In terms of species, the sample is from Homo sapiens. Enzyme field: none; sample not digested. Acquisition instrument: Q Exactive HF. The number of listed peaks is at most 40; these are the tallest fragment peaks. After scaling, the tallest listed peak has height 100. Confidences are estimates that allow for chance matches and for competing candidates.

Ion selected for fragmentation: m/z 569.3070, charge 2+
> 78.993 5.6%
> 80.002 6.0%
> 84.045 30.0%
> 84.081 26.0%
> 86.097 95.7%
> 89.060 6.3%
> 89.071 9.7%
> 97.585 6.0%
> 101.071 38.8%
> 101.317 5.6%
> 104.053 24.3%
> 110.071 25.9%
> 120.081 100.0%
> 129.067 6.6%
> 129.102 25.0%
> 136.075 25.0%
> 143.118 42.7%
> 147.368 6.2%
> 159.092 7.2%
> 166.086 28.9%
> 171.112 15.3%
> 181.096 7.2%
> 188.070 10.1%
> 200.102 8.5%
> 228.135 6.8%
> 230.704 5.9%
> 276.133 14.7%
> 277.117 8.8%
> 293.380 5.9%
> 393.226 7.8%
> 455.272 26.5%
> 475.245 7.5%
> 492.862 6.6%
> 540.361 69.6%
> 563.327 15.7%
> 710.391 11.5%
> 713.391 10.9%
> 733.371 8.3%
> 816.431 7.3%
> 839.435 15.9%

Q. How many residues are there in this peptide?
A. Residue count: 10.

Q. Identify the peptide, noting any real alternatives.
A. AVQEFGLARF
Match confidence: 0.99

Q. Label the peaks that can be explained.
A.
- y(1), 166.086
- y(3), 393.226
- y(5), 563.327
- y(6), 710.391
- y(7), 839.435
- b(2), 171.112
- b(8), 816.431
- y(8)-H2O^2, 475.245
- a(2), 143.118
- internal-VQ, 228.135
- internal-EF, 277.117
- imm E-H2O, 84.045
- imm L/I, 86.097
- imm Q, 101.071
- imm F, 120.081

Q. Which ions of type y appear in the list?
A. y1, y3, y5, y6 and y7.

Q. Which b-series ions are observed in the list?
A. b2 and b8.

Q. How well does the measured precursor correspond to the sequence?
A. The theoretical m/z is 569.3062, which gives an error of +1.4 ppm.

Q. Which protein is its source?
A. PRELI domain-containing protein 1, mitochondrial (PRELID1, Q9Y255), residues 142 to 151.